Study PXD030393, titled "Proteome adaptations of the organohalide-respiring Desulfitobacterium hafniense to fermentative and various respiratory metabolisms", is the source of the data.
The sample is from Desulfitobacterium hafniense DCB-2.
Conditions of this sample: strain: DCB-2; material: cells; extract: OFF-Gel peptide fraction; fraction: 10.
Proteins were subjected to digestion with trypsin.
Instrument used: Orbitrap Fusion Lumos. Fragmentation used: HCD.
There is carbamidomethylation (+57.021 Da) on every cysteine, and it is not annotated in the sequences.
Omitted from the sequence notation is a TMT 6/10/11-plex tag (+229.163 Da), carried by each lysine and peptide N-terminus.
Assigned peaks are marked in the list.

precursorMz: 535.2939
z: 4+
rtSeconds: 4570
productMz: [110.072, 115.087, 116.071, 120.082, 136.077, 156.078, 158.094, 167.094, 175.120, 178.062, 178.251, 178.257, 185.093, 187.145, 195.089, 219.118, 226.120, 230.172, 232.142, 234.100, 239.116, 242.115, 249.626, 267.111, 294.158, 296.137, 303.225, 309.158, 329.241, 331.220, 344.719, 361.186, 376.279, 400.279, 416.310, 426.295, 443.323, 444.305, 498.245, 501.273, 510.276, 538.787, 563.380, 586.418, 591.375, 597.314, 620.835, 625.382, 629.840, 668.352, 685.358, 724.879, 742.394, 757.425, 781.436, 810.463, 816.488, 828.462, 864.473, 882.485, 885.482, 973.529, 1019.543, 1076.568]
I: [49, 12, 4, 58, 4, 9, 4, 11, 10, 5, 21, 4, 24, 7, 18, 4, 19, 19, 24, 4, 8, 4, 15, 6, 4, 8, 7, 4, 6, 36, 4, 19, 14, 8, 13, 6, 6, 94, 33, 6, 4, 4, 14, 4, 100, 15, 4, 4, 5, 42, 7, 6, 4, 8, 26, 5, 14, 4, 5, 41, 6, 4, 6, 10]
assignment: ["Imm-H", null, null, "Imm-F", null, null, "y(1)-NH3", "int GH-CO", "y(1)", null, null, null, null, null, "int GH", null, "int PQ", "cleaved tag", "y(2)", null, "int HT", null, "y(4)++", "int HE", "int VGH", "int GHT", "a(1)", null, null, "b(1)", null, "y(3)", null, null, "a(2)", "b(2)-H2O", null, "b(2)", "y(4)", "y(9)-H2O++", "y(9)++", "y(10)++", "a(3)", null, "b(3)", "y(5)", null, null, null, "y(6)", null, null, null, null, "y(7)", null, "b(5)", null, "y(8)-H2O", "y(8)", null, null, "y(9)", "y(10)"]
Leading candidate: TIFPQM[Oxidation]VGHTIAVHEGR
Probability correct: 0.99
Other candidates: -
Mass error: +7.5 ppm; Share of listed intensity explained: 79%; Bonds covered: 14 of 16; Protein: Small ribosomal subunit protein uS19 (rpsS, B8G1X0); Organism: Desulfitobacterium hafniense; Stretches of unproven order: P4-Q5, M6-V7